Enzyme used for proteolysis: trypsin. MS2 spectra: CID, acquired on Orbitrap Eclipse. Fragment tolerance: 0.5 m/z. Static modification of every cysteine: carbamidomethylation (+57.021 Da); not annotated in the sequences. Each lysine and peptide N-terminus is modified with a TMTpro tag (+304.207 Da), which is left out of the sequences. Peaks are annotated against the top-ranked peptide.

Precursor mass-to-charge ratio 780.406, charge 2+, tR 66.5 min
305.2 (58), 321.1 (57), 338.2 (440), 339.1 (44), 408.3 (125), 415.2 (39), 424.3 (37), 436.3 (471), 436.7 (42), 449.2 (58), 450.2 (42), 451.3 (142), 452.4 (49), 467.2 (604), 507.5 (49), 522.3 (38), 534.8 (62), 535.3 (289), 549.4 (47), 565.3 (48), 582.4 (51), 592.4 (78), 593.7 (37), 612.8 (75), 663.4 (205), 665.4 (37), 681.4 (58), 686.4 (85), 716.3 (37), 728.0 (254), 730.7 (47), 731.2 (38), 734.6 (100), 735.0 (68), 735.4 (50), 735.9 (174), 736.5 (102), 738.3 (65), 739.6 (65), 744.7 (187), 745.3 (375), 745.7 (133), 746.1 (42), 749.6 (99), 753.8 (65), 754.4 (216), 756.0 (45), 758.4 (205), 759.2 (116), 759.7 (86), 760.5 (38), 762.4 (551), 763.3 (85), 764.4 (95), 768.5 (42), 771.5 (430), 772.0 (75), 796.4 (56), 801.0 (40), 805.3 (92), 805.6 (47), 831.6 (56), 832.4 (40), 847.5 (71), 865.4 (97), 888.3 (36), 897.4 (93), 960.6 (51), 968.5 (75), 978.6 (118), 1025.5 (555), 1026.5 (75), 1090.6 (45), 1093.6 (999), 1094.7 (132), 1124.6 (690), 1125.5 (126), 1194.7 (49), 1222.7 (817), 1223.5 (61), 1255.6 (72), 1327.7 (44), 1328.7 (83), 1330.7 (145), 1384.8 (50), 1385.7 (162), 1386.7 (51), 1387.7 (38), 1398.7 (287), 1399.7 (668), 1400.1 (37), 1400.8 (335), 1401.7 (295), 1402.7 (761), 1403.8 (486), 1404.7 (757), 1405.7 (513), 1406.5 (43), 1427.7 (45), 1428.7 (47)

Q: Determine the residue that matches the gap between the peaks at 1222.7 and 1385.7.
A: The gap comes to 163.0. The residue that fits is tyrosine (Y), residue mass 163.1.

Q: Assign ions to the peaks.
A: y2-NH3 321.1, y2 338.2, a1 408.3, b1 436.3, y3 467.2, a2 507.5, b2 535.3, y4-NH3 565.3, y4 582.4, b3 592.4, b4 663.4, a5 736.5, b5 764.4, precursor-H2O^2+ 771.5, y6 796.4, b6-H2O 847.5, b6 865.4, y7 897.4, b7-H2O 960.6, y8 968.5, b7 978.6, y9 1025.5, y9 M+1 1026.5, b8 1093.6, b8 M+1 1094.7, y10 1124.6, y10 M+1 1125.5, a9 1194.7, b9 1222.7, b9 M+1 1223.5, b10 1385.7, b10 M+1 1386.7

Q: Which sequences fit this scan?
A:
  MVGATTLDEYR, 0.99

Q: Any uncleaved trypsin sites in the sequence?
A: No, none.

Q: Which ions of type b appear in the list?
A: b1, b2, b3, b4, b5, b6, b7, b8, b9 and b10.

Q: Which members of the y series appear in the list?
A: y2, y3, y4, y6, y7, y8, y9 and y10.

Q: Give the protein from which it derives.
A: Chaperone protein ClpB (clpB, A0A291QCB4), residues 312 to 322.